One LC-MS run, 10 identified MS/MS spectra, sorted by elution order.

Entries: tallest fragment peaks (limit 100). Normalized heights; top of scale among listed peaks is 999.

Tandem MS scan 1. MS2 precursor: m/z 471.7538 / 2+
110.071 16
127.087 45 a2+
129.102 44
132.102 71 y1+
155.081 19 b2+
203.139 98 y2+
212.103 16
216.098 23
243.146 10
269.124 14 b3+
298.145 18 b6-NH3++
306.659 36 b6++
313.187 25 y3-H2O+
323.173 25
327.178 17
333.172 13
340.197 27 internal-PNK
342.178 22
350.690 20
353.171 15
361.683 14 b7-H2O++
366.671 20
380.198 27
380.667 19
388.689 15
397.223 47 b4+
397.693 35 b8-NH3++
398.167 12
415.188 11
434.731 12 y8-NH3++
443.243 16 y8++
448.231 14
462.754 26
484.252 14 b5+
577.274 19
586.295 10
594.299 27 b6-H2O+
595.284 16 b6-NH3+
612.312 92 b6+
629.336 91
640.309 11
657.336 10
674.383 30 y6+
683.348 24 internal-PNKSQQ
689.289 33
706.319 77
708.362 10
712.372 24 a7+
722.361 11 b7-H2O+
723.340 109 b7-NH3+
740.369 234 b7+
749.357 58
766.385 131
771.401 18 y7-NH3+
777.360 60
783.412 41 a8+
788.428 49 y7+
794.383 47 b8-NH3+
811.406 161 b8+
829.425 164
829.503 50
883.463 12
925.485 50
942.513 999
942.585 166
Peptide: GPNKSQQAL (confidence 0.99)
Error: +0.0 ppm
Backbone bonds with an ion: 8 of 8
Protein: Transforming acidic coiled-coil-containing protein 2 (TACC2, O95359)
Position in protein: 989-997
Species: Homo sapiens
Measured neutral mass: 941.493 Da
Order taken from the database: none

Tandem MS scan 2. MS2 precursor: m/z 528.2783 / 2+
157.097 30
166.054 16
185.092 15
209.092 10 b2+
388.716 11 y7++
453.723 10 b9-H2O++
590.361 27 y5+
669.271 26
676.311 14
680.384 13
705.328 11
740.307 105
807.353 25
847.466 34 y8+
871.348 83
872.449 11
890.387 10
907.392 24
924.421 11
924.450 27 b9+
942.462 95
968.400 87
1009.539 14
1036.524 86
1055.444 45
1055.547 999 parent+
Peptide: [-17.0265]-QPAGEKRSSL (confidence 0.90)
Error: +1.3 ppm
Backbone bonds with an ion: 4 of 9
Protein: Dynein axonemal assembly factor 9 (DNAAF9, Q5TEA3)
Position in protein: 686-695
Species: Homo sapiens
Measured neutral mass: 1054.542 Da
Order taken from the database: Q1-P2, G4-E5, K6-S9
Likely interfering peptide: SPMAERSMM[+15.9949], charge 2, m/z 528.22; its peaks: 166.05: y1+; 185.09: b2+; 669.27: y5+; 740.31: y6+; 871.35: y7+; 890.39: b8+; 968.40: y8+

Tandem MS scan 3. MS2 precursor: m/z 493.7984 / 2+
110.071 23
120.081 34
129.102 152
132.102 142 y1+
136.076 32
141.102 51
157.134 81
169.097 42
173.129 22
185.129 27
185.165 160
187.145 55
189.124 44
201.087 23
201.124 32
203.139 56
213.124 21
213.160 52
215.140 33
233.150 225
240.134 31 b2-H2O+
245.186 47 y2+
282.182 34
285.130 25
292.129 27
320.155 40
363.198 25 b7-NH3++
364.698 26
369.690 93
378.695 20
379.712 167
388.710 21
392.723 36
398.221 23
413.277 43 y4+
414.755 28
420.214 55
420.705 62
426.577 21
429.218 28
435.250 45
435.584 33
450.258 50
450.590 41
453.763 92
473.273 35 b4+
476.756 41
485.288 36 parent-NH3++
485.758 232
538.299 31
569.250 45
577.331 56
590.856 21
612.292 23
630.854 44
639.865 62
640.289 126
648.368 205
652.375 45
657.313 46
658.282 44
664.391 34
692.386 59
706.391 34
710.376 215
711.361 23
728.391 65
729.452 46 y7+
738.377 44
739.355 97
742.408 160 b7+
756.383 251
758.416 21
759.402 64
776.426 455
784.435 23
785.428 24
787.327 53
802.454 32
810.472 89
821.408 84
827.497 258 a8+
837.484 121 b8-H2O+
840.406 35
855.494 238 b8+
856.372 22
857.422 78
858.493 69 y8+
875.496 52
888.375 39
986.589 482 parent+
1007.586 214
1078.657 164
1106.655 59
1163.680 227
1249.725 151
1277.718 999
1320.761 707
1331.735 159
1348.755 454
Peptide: KESKTPAIL (confidence 0.90)
Error: +1.5 ppm
Backbone bonds with an ion: 6 of 8
Protein: Catenin delta-1 (CTNND1, O60716)
Position in protein: 673-681
Species: Homo sapiens
Measured neutral mass: 985.582 Da
Order taken from the database: S3-K4, P6-A7

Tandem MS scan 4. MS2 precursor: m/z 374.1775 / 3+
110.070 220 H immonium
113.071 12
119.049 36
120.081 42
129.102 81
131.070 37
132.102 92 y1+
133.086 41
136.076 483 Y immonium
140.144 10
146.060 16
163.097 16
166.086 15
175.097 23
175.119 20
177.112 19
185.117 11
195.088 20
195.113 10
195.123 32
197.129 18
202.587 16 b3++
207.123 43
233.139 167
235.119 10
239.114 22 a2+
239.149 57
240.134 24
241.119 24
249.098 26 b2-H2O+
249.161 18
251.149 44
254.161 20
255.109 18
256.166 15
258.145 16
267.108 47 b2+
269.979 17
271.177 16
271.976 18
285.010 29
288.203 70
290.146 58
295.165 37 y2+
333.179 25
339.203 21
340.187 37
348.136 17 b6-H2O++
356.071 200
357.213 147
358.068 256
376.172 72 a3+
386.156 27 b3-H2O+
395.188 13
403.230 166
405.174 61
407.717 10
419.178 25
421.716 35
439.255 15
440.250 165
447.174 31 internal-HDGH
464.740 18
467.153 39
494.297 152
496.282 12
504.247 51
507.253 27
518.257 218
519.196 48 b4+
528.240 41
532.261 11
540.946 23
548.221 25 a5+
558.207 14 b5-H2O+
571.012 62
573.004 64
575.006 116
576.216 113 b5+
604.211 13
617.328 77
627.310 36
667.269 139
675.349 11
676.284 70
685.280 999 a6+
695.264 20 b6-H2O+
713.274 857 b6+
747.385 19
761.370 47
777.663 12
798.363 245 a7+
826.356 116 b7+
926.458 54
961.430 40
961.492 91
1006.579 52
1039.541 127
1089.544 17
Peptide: HEHDGHLYL (confidence 0.99)
Error: +0.8 ppm
Backbone bonds with an ion: 7 of 8
Protein: Adipocyte plasma membrane-associated protein (APMAP, Q9HDC9)
Position in protein: 392-400
Species: Homo sapiens
Measured neutral mass: 1119.511 Da
Order taken from the database: H1-E2

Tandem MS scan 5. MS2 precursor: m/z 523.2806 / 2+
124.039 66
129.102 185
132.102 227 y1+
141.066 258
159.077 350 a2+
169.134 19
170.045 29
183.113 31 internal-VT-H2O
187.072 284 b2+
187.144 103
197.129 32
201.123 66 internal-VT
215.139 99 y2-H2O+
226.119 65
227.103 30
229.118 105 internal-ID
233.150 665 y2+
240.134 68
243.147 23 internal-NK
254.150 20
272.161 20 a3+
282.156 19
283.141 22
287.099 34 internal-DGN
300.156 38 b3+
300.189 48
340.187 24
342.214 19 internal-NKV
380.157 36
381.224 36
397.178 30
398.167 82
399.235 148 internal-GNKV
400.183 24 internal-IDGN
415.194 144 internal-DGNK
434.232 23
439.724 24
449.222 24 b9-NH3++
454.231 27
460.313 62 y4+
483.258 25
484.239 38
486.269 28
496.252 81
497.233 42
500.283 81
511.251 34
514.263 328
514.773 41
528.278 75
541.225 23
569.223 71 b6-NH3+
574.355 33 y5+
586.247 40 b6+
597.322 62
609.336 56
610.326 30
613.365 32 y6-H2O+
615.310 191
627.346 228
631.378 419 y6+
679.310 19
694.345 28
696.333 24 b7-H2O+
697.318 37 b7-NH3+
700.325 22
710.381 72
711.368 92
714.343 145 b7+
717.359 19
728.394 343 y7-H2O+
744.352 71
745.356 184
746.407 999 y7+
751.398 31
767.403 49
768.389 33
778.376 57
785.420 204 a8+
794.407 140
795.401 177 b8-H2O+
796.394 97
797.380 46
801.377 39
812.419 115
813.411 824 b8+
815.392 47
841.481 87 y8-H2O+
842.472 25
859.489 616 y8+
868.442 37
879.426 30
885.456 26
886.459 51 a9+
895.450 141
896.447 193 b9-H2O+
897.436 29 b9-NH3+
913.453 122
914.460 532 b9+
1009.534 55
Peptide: GEIDGNKVTL (confidence 0.99)
Error: +1.4 ppm
Backbone bonds with an ion: 8 of 9
Protein: Nucleolin (NCL, P19338)
Position in protein: 633-642
Species: Homo sapiens
Measured neutral mass: 1044.547 Da
Order taken from the database: G1-E2

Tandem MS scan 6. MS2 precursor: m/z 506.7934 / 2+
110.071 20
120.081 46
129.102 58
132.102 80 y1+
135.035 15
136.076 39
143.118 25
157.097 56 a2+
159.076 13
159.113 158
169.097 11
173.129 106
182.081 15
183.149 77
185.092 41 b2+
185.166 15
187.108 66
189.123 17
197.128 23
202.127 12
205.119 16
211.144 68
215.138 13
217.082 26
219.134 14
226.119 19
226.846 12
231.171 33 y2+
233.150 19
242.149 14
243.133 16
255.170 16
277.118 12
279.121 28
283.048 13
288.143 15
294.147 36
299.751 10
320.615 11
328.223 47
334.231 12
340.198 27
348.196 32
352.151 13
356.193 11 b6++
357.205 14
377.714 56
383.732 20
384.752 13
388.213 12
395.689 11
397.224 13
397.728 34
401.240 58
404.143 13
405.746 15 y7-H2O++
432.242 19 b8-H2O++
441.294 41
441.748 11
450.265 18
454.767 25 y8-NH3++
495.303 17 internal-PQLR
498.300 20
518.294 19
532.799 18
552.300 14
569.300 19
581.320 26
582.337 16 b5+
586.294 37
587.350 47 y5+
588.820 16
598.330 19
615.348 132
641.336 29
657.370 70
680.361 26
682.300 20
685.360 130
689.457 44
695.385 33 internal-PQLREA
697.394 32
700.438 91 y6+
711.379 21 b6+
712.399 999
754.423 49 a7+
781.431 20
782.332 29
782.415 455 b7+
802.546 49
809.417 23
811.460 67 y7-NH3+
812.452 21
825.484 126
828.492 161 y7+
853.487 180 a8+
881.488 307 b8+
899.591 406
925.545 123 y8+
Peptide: SPQLREAVL (confidence 0.99)
Error: +0.9 ppm
Backbone bonds with an ion: 8 of 8
Protein: Collagen alpha-3(VI) chain (COL6A3, P12111)
Position in protein: 2523-2531
Species: Homo sapiens
Measured neutral mass: 1011.572 Da
Order taken from the database: none

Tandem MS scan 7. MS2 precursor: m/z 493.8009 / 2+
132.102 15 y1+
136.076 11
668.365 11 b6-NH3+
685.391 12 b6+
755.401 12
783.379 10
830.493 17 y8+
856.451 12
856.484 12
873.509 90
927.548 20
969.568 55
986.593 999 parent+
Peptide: RAMVARLGL (confidence 0.90)
Error: +1.8 ppm
Backbone bonds with an ion: 3 of 8
Protein: Signal transducer CD24 (CD24, P25063)
Position in protein: 3-11
Species: Homo sapiens
Measured neutral mass: 985.587 Da
Order taken from the database: A2-R6, L7-G8

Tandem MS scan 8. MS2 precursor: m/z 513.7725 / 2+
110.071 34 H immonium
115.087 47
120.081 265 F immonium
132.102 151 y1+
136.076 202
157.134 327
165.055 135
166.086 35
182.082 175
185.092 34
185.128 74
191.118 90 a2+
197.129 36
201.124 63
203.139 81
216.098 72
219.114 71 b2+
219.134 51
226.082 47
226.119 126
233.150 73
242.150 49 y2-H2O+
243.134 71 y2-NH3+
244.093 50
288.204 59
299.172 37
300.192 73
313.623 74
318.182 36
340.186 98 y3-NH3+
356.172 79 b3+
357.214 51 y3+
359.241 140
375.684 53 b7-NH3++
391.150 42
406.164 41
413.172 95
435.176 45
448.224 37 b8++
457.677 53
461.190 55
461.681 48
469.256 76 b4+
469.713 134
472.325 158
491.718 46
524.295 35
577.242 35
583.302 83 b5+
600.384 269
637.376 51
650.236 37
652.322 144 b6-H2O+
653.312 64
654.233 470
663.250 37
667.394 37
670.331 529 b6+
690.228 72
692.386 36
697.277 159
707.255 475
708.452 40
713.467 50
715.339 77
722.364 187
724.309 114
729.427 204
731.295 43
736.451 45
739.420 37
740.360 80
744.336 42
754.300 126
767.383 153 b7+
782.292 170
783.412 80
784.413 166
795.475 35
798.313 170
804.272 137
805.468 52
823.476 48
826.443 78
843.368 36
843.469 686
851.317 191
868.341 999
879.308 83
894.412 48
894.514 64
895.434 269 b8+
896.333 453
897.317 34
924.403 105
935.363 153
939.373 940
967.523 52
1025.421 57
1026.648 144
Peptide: FAHLNSPQL (confidence 0.99)
Error: +1.0 ppm
Backbone bonds with an ion: 7 of 8
Protein: Enhancer of mRNA-decapping protein 4 (EDC4, Q6P2E9)
Position in protein: 184-192
Species: Homo sapiens
Measured neutral mass: 1025.530 Da
Order taken from the database: F1-A2
Likely interfering peptide: ALNEQIARL, charge 2, m/z 514.30; its peaks: 185.13: b2+; 288.20: y2+; 299.17: b3+; 359.24: y3+; 472.33: y4+; 600.38: y5+; 729.43: y6+; 843.47: y7+

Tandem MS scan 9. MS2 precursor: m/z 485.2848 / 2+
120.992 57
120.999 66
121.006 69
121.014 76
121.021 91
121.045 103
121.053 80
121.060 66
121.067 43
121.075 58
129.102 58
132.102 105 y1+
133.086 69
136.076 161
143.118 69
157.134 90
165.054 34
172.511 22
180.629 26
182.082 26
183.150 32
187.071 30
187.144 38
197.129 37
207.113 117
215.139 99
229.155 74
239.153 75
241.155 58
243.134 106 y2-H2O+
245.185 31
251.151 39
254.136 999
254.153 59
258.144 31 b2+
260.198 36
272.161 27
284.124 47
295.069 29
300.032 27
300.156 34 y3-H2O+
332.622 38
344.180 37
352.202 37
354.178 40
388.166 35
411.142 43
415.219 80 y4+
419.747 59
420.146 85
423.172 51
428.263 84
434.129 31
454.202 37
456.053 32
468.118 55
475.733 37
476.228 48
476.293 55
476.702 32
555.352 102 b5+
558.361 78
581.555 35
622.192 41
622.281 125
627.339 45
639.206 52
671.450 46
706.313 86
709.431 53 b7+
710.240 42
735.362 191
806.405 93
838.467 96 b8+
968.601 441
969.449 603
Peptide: KELALPGEL (confidence 0.85)
Error: +0.8 ppm
Backbone bonds with an ion: 4 of 8
Protein: Vacuolar protein sorting-associated protein 26A (VPS26A, O75436)
Position in protein: 93-101
Species: Homo sapiens
Measured neutral mass: 968.555 Da
Order taken from the database: K1-E2, L3-L5, P6-G7

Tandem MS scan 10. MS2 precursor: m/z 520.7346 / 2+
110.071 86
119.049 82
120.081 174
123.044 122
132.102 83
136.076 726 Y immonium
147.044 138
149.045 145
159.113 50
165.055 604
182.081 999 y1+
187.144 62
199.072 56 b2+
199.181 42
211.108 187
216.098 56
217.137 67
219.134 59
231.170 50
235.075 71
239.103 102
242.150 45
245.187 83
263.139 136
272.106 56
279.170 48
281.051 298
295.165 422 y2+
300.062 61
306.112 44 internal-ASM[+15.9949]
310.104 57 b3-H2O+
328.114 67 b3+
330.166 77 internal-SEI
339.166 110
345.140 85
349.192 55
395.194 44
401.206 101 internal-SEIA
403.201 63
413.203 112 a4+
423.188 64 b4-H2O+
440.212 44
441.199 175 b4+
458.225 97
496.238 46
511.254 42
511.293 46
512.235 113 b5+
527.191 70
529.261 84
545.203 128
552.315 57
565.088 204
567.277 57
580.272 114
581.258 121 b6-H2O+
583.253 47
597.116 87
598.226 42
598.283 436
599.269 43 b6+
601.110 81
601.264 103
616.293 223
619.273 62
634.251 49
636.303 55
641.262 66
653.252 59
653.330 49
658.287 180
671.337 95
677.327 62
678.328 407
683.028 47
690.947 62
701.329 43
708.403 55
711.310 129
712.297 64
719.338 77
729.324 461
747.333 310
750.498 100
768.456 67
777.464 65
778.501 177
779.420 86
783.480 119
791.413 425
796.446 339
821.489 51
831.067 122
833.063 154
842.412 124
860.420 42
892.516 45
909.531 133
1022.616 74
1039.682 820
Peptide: [-17.0265]-QSEIASM[+15.9949]LY (confidence 0.99)
Error: +1.4 ppm
Backbone bonds with an ion: 7 of 8
Protein: KN motif and ankyrin repeat domain-containing protein 2 (KANK2, Q63ZY3)
Position in protein: 818-826
Species: Homo sapiens
Measured neutral mass: 1039.455 Da
Order taken from the database: Q1-S2

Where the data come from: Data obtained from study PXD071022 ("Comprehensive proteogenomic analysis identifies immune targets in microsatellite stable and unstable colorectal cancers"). Sample source (organism): Homo sapiens. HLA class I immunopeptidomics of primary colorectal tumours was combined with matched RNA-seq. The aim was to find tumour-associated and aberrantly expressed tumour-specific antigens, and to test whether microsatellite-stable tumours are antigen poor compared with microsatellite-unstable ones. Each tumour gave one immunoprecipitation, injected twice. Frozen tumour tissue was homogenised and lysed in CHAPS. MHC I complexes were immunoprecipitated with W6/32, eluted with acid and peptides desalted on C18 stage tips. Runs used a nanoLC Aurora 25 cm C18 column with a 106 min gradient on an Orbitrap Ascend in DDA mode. Sample details: material: primary tumor tissue (colon); clinical group: colorectal adenocarcinoma; extract: HLA class I peptides (W6/32 immunoprecipitation). Data were acquired on peptides that had not been treated with a protease. Acquisition instrument: Orbitrap Ascend.